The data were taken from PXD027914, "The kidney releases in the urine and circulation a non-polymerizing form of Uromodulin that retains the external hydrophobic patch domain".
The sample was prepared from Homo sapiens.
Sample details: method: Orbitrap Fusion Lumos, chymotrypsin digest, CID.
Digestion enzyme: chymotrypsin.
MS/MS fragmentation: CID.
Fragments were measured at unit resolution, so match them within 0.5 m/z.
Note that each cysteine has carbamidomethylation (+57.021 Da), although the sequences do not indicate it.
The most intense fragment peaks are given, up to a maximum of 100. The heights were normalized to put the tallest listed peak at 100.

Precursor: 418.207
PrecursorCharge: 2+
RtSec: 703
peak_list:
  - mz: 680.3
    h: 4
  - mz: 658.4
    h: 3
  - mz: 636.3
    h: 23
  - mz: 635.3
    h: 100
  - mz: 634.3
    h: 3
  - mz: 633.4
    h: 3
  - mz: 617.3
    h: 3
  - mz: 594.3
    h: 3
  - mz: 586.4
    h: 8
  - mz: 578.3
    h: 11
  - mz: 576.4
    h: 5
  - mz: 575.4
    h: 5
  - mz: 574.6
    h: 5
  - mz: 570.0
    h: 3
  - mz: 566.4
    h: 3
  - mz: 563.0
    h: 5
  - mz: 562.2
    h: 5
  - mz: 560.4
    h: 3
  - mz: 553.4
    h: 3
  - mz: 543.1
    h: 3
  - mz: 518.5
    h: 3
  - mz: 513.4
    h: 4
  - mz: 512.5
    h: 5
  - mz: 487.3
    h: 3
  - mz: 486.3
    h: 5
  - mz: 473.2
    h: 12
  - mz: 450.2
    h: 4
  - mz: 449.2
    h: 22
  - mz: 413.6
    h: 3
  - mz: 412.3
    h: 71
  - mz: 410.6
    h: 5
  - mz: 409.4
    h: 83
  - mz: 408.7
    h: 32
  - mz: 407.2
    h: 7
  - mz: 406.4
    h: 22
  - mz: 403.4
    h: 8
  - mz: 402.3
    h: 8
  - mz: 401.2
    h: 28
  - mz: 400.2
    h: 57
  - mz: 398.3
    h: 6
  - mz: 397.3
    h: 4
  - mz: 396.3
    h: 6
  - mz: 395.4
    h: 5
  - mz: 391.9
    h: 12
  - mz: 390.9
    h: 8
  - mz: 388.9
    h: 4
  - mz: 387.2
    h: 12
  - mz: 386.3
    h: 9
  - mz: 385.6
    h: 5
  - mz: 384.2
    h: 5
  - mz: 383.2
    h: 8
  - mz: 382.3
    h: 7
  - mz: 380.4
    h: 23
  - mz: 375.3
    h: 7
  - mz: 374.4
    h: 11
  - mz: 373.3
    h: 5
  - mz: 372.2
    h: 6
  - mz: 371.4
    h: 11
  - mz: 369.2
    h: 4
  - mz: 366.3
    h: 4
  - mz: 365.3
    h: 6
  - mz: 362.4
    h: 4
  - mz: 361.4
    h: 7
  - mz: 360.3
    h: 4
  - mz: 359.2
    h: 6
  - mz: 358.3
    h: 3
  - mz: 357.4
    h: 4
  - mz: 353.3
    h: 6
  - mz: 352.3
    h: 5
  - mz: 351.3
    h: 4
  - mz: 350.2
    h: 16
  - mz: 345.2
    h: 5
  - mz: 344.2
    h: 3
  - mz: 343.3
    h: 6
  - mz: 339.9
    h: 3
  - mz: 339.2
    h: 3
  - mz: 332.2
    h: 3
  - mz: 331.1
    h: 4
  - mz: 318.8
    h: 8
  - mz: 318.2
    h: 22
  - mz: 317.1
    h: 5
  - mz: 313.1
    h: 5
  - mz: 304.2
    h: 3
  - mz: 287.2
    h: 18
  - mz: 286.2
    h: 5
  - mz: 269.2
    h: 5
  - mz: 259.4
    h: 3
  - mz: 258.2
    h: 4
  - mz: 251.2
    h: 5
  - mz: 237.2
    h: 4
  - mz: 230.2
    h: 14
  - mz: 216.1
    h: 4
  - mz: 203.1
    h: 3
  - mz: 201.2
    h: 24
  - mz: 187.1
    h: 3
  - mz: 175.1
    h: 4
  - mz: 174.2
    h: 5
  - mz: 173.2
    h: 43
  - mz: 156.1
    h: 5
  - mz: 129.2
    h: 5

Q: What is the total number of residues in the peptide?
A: 8 residues long.

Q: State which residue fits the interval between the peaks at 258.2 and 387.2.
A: It works out to 129.0, which fits glutamate (E) (residue mass 129.0).

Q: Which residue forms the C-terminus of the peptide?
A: It is histidine (H).

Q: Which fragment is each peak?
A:
156.1  y1 +H
350.2  y3 +GH
449.2  y4 +V
578.3  y5 +E
635.3  y6 +G
318.2  y6++
201.2  b2 +SL
258.2  b3 +G
387.2  b4 +E
486.3  b5 +V
680.3  b7 +GH
617.3  y6-H2O
369.2  b4-H2O
173.2  a2
230.2  a3
409.4  prec-H2O++
351.3  y3 13C
450.2  y4 13C
636.3  y6 13C

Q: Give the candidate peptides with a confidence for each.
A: SLGEVGHH
Estimated probability: 0.99

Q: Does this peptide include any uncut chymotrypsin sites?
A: The peptide has 1, after L2.